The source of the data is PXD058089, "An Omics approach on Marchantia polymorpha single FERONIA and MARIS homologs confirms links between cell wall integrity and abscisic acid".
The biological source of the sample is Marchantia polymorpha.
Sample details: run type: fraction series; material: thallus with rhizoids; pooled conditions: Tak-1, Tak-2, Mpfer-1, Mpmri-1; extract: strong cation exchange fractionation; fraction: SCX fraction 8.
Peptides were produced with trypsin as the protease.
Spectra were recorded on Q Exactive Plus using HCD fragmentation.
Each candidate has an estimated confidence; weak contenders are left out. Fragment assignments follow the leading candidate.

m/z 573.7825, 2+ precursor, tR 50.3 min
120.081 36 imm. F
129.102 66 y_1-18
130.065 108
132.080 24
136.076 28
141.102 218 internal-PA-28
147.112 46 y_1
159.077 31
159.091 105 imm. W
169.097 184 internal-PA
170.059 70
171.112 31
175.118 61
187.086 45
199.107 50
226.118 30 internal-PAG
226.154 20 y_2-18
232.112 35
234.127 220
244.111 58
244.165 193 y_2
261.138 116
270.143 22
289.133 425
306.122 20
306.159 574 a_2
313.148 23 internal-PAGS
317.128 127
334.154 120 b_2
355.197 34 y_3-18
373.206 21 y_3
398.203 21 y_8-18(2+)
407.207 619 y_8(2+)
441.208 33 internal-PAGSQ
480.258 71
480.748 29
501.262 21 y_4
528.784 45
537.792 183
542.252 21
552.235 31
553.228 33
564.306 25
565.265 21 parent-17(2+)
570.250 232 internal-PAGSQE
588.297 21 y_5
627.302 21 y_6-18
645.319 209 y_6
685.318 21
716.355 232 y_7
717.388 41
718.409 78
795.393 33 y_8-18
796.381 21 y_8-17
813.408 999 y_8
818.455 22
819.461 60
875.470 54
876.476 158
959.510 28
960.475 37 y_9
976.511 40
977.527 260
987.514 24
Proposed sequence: WFPAGSQEPK (0.99)
Modified residues: none; Chemical formula: C54H75N13O15; Calculated mass: 1145.5506 Da; Cleavages seen: 9 of 9; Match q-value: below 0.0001; From protein: protein disulfide-isomerase (AXG93_763s1270, A0A176WRD3)